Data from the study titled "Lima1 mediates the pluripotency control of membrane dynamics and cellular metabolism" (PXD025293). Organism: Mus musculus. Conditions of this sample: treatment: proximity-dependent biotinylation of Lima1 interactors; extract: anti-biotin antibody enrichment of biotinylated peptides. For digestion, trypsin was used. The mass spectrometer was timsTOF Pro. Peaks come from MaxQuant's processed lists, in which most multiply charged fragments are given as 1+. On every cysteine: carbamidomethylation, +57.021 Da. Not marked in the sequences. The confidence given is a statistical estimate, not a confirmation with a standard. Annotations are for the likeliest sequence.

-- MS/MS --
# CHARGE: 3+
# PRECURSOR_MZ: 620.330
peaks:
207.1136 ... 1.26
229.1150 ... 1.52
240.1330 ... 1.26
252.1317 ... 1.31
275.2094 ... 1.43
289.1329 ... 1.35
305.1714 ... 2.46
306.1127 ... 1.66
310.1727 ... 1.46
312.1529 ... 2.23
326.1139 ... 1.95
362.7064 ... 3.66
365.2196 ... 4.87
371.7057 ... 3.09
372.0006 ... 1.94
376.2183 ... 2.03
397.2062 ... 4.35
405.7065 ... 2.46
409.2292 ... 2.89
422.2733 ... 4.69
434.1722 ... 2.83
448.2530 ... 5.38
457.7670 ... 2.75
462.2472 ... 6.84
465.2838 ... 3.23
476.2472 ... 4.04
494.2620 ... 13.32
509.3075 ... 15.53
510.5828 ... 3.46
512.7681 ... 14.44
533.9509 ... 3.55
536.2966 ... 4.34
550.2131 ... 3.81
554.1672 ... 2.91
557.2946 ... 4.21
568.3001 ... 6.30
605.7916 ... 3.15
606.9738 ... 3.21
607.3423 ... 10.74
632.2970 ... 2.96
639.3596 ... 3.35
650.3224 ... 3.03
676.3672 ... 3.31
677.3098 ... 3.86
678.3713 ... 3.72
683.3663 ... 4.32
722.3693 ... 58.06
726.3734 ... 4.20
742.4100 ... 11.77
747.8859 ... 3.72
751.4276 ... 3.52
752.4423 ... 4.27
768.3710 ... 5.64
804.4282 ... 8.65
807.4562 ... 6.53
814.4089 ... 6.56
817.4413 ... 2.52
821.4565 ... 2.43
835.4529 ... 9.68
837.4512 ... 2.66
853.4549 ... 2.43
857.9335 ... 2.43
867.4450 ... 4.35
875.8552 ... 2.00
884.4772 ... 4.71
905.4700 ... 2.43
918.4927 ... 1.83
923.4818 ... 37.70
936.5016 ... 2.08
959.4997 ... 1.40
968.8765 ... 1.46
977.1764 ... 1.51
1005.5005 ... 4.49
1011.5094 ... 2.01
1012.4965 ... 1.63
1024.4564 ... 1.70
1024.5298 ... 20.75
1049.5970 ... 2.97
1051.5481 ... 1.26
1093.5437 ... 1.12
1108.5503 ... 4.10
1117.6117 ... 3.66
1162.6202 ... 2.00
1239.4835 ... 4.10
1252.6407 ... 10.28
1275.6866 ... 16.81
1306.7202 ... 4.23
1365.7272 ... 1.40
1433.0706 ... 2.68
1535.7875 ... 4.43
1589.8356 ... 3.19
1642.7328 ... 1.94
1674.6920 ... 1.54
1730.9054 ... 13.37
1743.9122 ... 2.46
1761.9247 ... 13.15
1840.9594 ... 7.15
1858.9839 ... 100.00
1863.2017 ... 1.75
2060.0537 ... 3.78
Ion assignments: y6²⁺ (405.7065) | b9-H2O²⁺ (409.2292) | y7²⁺ (462.2472) | y8²⁺ (512.7681) | b6 (568.3001) | b9-H2O (817.4413) | b9 (835.4529) | y15²⁺ (837.4512) | y7-H2O (905.4700) | b10-H2O (918.4927) | y7 (923.4818) | b10 (936.5016) | y8 (1024.5298) | b11 (1049.5970) | y16 (1730.9054) | precursor (1858.9839)
Best candidate: KGPGLDLPGTLICTNFR
Estimated probability: 80%
Neutral mass: 1857.968 Da